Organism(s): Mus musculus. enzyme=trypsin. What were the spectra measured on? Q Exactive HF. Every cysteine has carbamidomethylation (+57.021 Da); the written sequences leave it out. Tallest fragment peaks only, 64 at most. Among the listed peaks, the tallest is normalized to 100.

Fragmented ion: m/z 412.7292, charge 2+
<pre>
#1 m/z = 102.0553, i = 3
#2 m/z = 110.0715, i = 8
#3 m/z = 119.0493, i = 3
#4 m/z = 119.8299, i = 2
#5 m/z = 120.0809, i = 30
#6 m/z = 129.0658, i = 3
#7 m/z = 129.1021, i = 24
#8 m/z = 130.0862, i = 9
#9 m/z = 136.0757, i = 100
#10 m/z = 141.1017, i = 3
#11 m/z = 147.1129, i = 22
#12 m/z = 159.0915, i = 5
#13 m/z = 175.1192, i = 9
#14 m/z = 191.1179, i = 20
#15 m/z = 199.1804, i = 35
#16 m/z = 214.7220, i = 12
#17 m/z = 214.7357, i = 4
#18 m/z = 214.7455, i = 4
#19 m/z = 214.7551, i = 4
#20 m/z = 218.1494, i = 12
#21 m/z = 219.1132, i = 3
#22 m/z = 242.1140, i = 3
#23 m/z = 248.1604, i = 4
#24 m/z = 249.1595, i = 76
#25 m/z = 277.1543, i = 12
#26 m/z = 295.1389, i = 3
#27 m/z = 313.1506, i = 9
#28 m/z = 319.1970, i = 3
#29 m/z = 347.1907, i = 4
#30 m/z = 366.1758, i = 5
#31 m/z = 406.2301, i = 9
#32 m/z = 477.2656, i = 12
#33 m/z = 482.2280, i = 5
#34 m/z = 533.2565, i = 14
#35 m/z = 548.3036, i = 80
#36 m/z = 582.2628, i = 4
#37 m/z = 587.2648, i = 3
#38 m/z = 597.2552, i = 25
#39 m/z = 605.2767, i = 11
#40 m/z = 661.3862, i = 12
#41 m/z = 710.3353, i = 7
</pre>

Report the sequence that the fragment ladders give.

Precursor record: m/z 412.7292 | charge 2+ | neutral mass 823.444 Da.

y ladder, read from the C-terminal end, beginning with water plus a proton (19.018):
y1 147.1129: +128.0951 = K
y2 218.1494: +71.0365 = A
y3 319.1970: +101.0476 = T
y4 406.2301: +87.0331 = S
y5 477.2656: +71.0355 = A
y6 548.3036: +71.0380 = A
y7 661.3862: +113.0826 = L/I
Intact peptide (MH+) less the final y ion: 163.06 = Y

We match the spectrum to YIAASTAK, calculated mass 823.444 Da. These steps cannot tell L from I.

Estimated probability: 0.99
Peak identities: y1 (147.1129) | y2 (218.1494) | y3 (319.1970) | y4 (406.2301) | y5 (477.2656) | y6 (548.3036) | y7 (661.3862) | b2 (277.1543) | y1-H2O (129.1021) | y1-NH3 (130.0862) | a2 (249.1595) | imm(Y) (136.0757)